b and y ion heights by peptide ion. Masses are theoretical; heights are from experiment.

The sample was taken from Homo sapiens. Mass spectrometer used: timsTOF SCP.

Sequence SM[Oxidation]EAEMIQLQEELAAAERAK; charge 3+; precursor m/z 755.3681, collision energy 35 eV
-----
picco 364.117 int. 66 b3
picco 374.251 int. 47 y3
picco 435.154 int. 81 b4
picco 503.294 int. 20 y4
picco 564.197 int. 44 b5
picco 574.331 int. 36 y5
picco 608.320 int. 45 y11^2+
picco 645.368 int. 96 y6
picco 695.237 int. 48 b6
picco 716.405 int. 43 y7
picco 728.891 int. 91 y13^2+
picco 785.433 int. 81 y14^2+
picco 808.322 int. 63 b7
picco 829.489 int. 47 y8
picco 850.954 int. 33 y15^2+
picco 915.475 int. 100 y16^2+
picco 950.993 int. 34 y17^2+
picco 958.532 int. 30 y9
picco 1015.515 int. 84 y18^2+
picco 1049.464 int. 14 b9
picco 1087.574 int. 30 y10
picco 1215.633 int. 34 y11
-----

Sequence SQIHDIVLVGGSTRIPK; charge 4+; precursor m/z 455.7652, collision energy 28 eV
-----
picco 244.166 int. 58 y2
picco 291.138 int. 50 b5^2+
picco 408.240 int. 81 y8^2+
picco 457.775 int. 79 y9^2+
picco 466.241 int. 74 b4
picco 513.351 int. 37 y4
picco 560.311 int. 23 b11^2+
picco 581.268 int. 100 b5
picco 614.398 int. 67 y5
picco 694.352 int. 63 b6
picco 701.430 int. 12 y6
picco 758.452 int. 65 y7
picco 793.420 int. 59 b7
picco 815.473 int. 56 y8
picco 914.542 int. 38 y9
-----

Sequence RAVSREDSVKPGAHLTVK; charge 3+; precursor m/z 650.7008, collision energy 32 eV
-----
picco 407.712 int. 100 b7^2+
picco 460.313 int. 52 y4
picco 564.810 int. 83 b10^2+
picco 597.372 int. 31 y5
picco 677.365 int. 60 b13^2+
picco 745.895 int. 60 b14^2+
picco 802.437 int. 53 b15^2+
picco 822.483 int. 39 y8
picco 1049.647 int. 36 y10
-----

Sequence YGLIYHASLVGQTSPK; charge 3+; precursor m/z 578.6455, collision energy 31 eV
-----
picco 221.092 int. 36 b2
picco 244.166 int. 42 y2
picco 331.198 int. 36 y3
picco 334.176 int. 65 b3
picco 415.243 int. 27 y8^2+
picco 432.245 int. 36 y4
picco 447.260 int. 39 b4
picco 453.229 int. 37 b8^2+
picco 562.807 int. 27 y11^2+
picco 617.325 int. 100 y6
picco 644.338 int. 100 y12^2+
picco 700.880 int. 78 y13^2+
picco 702.370 int. 50 b13^2+
picco 716.394 int. 62 y7
picco 747.382 int. 31 b6
picco 757.422 int. 53 y14^2+
picco 785.933 int. 99 y15^2+
picco 794.412 int. 19 b15^2+
picco 829.478 int. 45 y8
picco 905.452 int. 25 b8
picco 916.510 int. 33 y9
picco 987.547 int. 23 y10
picco 1018.536 int. 19 b9
picco 1124.606 int. 33 y11
picco 1287.669 int. 27 y12
-----

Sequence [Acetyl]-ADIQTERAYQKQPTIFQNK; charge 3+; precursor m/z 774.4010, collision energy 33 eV
-----
picco 261.156 int. 67 y2
picco 571.272 int. 58 b5
picco 737.868 int. 100 b12^2+
picco 847.467 int. 41 y7
picco 893.460 int. 66 b15^2+
picco 926.489 int. 48 y15^2+
picco 927.453 int. 62 b8
picco 990.518 int. 97 y16^2+
picco 1031.024 int. 69 b17^2+
-----

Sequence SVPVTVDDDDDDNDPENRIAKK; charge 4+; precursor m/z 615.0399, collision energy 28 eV
-----
picco 478.288 int. 69 y8^2+
picco 484.277 int. 28 b5
picco 535.801 int. 48 y9^2+
picco 583.345 int. 30 b6
picco 592.823 int. 100 y10^2+
picco 650.336 int. 43 y11^2+
picco 707.850 int. 58 y12^2+
picco 765.363 int. 39 y13^2+
picco 880.390 int. 50 y15^2+
picco 937.904 int. 51 y16^2+
picco 955.568 int. 19 y8
picco 1037.962 int. 14 y18^2+
-----

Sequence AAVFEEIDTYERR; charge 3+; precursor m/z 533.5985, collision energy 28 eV
-----
picco 331.220 int. 52 y2
picco 362.690 int. 90 y5^2+
picco 460.263 int. 86 y3
picco 476.746 int. 88 y7^2+
picco 541.267 int. 100 y8^2+
picco 605.789 int. 82 y9^2+
picco 623.326 int. 83 y4
picco 679.323 int. 74 y10^2+
picco 724.374 int. 86 y5
picco 728.857 int. 78 y11^2+
picco 764.376 int. 99 y12^2+
-----

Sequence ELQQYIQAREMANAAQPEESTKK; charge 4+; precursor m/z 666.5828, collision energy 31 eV
-----
picco 243.134 int. 63 b2
picco 371.193 int. 88 b3
picco 409.716 int. 77 y7^2+
picco 509.264 int. 100 y9^2+
picco 592.330 int. 75 y5
picco 662.314 int. 100 b5
picco 702.843 int. 52 y13^2+
picco 775.398 int. 67 b6
picco 788.383 int. 69 b13^2+
picco 818.425 int. 68 y7
picco 823.901 int. 32 b14^2+
picco 880.933 int. 79 y16^2+
picco 946.484 int. 39 y8
picco 1017.521 int. 46 y9
picco 1083.036 int. 52 y19^2+
picco 1273.638 int. 20 y12
-----

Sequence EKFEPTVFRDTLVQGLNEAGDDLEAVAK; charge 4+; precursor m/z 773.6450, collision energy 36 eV
-----
picco 317.218 int. 33 y3
picco 388.255 int. 50 y4
picco 405.213 int. 49 b3
picco 459.232 int. 77 y9^2+
picco 517.298 int. 100 y5
picco 534.256 int. 51 b4
picco 559.272 int. 92 y11^2+
picco 630.382 int. 58 y6
picco 631.309 int. 49 b5
picco 732.356 int. 41 b6
picco 732.380 int. 65 b12^2+
picco 745.409 int. 50 y7
picco 765.376 int. 86 y15^2+
picco 781.914 int. 85 b13^2+
picco 845.944 int. 33 b14^2+
picco 860.436 int. 49 y8
picco 874.454 int. 67 b15^2+
picco 917.457 int. 45 y9
picco 921.976 int. 74 y18^2+
picco 930.996 int. 61 b16^2+
picco 988.495 int. 52 y10
picco 1052.539 int. 6 b18^2+
picco 1117.537 int. 36 y11
picco 1174.082 int. 78 b21^2+
-----

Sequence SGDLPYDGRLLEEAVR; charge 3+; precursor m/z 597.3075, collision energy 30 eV
-----
picco 260.088 int. 24 b3
picco 345.224 int. 24 y3
picco 373.172 int. 31 b4
picco 474.267 int. 15 y4
picco 603.310 int. 28 y5
picco 660.849 int. 7 y11^2+
picco 709.375 int. 100 y12^2+
picco 716.394 int. 20 y6
picco 765.917 int. 38 y13^2+
picco 823.431 int. 26 y14^2+
-----

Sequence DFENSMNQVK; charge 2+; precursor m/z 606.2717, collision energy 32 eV
-----
picco 246.181 int. 74 y2
picco 263.103 int. 76 b2
picco 374.240 int. 45 y3
picco 392.145 int. 46 b3
picco 488.283 int. 30 y4
picco 619.323 int. 65 y5
picco 706.355 int. 100 y6
picco 820.398 int. 44 y7
picco 949.441 int. 54 y8
-----

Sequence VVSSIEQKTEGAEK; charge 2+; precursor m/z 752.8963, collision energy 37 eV
-----
picco 276.155 int. 35 y2
picco 286.176 int. 44 b3
picco 347.193 int. 100 y3
picco 373.208 int. 54 b4
picco 404.214 int. 58 y4
picco 486.292 int. 30 b5
picco 533.257 int. 66 y5
picco 615.335 int. 27 b6
picco 634.304 int. 51 y6
picco 743.393 int. 44 b7
picco 762.399 int. 88 y7
picco 871.488 int. 36 b8
picco 890.458 int. 11 y8
picco 972.536 int. 47 b9
picco 1019.500 int. 81 y9
picco 1101.579 int. 27 b10
picco 1132.584 int. 41 y10
picco 1306.649 int. 26 y12
picco 1358.680 int. 18 b13
picco 1405.717 int. 45 y13
-----